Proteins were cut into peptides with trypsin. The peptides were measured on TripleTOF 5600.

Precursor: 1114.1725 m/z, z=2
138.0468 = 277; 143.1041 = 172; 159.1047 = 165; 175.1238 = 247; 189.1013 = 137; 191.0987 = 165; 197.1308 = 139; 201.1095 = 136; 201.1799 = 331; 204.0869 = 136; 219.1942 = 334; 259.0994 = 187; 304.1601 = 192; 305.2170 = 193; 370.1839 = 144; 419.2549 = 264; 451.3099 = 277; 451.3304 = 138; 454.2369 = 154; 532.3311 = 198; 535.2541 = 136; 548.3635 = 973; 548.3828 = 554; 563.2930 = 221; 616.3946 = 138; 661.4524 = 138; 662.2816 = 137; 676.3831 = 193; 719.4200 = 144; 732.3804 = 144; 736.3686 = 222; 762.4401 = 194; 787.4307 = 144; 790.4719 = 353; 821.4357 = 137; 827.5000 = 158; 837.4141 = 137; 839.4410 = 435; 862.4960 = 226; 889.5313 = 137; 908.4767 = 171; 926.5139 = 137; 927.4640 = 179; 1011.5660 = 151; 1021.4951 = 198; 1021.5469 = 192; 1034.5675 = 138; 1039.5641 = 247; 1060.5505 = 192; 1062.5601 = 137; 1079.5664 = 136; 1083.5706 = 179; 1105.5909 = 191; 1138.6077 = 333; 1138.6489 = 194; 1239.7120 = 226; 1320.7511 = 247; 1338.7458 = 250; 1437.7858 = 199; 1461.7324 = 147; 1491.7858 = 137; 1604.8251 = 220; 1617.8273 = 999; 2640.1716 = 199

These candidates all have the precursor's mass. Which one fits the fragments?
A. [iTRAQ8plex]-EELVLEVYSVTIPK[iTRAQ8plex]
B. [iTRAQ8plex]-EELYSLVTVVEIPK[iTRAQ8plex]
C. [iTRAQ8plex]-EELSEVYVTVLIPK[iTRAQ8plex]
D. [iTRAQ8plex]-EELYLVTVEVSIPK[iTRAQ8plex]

B. A count of matched b and y ions gives 5 for A, 10 for B, 5 for C and 6 for D.

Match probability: 99%
Peak annotations: 451.3099 [y1], 548.3635 [y2], 563.2930 [b2], 661.4524 [y3], 676.3831 [b3], 821.4357 [b4-H2O], 839.4410 [b4], 908.4767 [b5-H2O], 1011.5660 [a6], 1021.5469 [b6-H2O], 1039.5641 [b6], 1138.6489 [b7], 1320.7511 [b9-H2O], 1338.7458 [b9], 1437.7858 [b10]